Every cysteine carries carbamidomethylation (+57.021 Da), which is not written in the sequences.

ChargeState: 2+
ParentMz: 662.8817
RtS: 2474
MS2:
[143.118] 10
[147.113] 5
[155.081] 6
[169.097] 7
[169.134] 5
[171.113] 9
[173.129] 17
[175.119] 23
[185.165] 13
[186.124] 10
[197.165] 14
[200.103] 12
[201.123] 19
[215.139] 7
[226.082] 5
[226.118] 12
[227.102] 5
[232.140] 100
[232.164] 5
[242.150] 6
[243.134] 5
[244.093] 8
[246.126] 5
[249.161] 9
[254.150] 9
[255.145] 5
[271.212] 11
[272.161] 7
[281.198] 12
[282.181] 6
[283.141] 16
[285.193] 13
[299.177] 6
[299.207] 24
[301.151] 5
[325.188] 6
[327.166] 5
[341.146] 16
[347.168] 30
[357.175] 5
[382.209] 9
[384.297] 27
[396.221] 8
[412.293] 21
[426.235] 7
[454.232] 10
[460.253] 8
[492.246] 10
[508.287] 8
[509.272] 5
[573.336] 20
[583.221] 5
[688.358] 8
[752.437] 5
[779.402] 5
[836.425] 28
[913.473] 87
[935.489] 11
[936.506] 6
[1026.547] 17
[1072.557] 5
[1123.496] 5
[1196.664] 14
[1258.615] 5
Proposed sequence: KGILPQDIIN(deam)GR
Confidence: 99%
Modifications: deamidation on N10
Calculated monoisotopic mass: 1323.7510 Da
Precursor mass error: -1.7 ppm
Bond coverage: 10 of 11
Source protein: Xanthine phosphoribosyltransferase 1 (MMYC01_209652, A0A175VQH6)
Protein positions: 160-171
Neutral mass: 1323.749 Da
Fragment ions: 143.118 is int GI-CO | 169.097 is b2-NH3 | 171.113 is int GI | 175.119 is y1 | 186.124 is b2 | 226.118 is int PQ | 232.140 is y2 | 244.093 is int QD | 271.212 is a3 | 281.198 is b3-H2O | 282.181 is b3-NH3 | 299.207 is b3 | 341.146 is int PQD | 347.168 is y3 | 357.175 is int QDI | 384.297 is a4 | 412.293 is b4 | 454.232 is int LPQD | 460.253 is y4 | 573.336 is y5 | 688.358 is y6 | 752.437 is b7 | 913.473 is y8 | 1196.664 is y11

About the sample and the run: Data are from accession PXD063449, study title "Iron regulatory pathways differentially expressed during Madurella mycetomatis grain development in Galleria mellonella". The analysed material came from Madurella mycetomatis. Experimental condition: strain: MM55; material: mycelia; treatment: iron limitation; time: 7 days; medium: iron-deplete yeast nitrogen base with glucose and glutamine, pH 6.5; extract: SDS lysate, FASP tryptic digest. Cleavage enzyme: trypsin. Fragmentation was carried out by HCD, with Q Exactive as the instrument.